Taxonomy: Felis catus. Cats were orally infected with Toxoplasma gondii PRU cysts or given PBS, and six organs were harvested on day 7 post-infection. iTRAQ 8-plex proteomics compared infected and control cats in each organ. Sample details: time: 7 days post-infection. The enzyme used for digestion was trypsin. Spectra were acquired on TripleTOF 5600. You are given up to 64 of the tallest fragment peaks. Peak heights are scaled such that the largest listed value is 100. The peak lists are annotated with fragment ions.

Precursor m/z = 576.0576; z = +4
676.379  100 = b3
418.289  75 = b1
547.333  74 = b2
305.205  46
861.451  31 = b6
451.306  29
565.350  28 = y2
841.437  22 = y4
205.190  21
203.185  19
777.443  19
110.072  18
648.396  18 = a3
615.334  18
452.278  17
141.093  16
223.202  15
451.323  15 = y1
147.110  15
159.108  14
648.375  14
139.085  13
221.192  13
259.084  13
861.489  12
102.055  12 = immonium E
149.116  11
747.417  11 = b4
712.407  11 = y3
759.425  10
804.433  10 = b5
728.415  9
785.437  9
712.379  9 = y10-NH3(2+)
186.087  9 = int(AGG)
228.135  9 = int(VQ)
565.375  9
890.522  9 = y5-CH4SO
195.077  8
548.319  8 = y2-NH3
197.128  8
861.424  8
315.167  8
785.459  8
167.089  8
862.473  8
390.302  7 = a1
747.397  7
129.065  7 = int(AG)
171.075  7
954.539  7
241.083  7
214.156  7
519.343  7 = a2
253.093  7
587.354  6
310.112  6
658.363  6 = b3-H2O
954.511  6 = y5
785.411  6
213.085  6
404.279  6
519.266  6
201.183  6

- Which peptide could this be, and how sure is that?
  (itraq8)-LEEAGGATSVQIEM(ox)NK(itraq8)
Certainty: 0.99
Close rivals: n/a